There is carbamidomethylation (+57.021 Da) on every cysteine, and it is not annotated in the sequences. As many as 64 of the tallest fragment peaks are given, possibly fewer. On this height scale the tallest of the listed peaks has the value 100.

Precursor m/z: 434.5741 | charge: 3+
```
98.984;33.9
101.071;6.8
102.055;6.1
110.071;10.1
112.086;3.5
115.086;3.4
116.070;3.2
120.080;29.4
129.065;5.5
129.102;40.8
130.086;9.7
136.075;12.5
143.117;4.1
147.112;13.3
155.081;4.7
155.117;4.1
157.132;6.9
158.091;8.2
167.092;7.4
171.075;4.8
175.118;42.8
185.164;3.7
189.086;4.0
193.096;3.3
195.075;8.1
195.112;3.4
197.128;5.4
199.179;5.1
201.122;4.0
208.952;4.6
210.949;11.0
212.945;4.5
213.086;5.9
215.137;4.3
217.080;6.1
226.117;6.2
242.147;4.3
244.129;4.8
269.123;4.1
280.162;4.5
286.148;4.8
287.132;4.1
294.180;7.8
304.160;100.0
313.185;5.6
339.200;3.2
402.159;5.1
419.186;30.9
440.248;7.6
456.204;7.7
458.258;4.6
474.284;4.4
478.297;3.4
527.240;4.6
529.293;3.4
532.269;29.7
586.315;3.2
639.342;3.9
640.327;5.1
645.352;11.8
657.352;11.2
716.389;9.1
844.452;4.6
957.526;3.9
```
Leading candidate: TDKLQALIDER
Certainty: almost certain
Mods: none
Elemental formula: C55H96N16O20
Error: +1.4 ppm
Share of listed intensity explained: 52%
Cleavages seen: 9 of 10
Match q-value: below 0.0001
From protein: CSC1/OSCA1-like N-terminal transmembrane domain-containing protein (PTTT1_LOCUS23289, A0A8J9SW76)
Organism: Phaeodactylum tricornutum
Peak labels: y1 (175.118), y2 (304.160), y3 (419.186), y4 (532.269), y5 (645.352), y6 (716.389), y7 (844.452), y8 (957.526), b2 (217.080), b4 (458.258), b5 (586.315), b6 (657.352), y1-NH3 (158.091), y2-H2O (286.148), y2-NH3 (287.132), y3-NH3 (402.159), b4-H2O (440.248), b6-H2O (639.342), b6-NH3 (640.327), a2 (189.086), internal-LQ (242.147), internal-DK (244.129), internal-LQA (313.185), imm. Q (101.071), imm. E (102.055), imm. R-NH3 (112.086)

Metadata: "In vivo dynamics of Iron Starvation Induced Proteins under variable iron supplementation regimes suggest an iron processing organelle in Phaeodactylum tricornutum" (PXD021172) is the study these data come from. In terms of species, the sample is from Phaeodactylum tricornutum. Protease: trypsin. Instrument of acquisition: Q Exactive Plus.